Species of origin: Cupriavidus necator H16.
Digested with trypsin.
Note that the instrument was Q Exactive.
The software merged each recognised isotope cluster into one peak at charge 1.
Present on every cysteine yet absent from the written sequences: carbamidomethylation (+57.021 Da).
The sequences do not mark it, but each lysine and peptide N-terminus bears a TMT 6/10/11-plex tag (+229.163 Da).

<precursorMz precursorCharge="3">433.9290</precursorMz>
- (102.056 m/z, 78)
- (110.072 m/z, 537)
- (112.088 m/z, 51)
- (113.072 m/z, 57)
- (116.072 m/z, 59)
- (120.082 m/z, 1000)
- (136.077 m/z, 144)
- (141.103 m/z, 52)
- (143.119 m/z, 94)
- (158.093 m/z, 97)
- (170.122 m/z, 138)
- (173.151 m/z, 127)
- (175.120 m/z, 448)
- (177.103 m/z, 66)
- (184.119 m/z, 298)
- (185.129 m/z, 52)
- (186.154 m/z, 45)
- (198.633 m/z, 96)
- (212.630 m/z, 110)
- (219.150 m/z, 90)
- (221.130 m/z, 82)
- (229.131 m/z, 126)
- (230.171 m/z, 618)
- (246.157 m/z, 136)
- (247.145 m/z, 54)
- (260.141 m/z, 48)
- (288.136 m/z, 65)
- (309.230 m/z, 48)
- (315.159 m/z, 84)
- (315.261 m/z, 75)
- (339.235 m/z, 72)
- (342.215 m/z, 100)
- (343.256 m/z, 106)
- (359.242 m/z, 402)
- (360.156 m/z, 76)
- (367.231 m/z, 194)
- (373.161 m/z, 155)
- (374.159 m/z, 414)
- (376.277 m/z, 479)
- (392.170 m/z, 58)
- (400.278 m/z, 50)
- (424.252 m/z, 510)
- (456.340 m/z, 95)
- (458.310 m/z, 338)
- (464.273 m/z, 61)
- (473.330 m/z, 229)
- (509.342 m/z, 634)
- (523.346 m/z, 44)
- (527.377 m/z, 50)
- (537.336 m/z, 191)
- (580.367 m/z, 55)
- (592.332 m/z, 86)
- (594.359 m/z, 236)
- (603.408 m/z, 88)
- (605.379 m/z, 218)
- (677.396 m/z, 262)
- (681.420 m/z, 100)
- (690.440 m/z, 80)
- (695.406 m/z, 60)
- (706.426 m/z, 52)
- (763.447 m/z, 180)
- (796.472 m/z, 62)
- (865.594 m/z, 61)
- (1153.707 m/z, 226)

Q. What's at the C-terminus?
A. Arginine, i.e. R.

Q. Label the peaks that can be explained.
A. 175.120 y1 +R | 246.157 y2 +A | 359.242 y3 +L | 458.310 y4 +V | 605.379 y5 +F | 706.426 y6 +T | 763.447 y7 +G | 367.231 b1 +H | 184.119 b1^2 | 424.252 b2 +G | 212.630 b2^2 | 537.336 b3 +I | 594.359 b4 +G | 695.406 b5 +T | 158.093 y1-17 | 229.131 y2-17 | 342.215 y3-17 | 677.396 b5-18 | 339.235 a1 | 509.342 a3 | 185.129 internal LA | 219.150 internal FV-28 | 247.145 internal FV | 110.072 imm H | 112.088 imm R-17 | 120.082 imm F | 230.171 whole tag

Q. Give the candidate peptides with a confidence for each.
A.
1. HGIGTFVLAR (prob. 99%)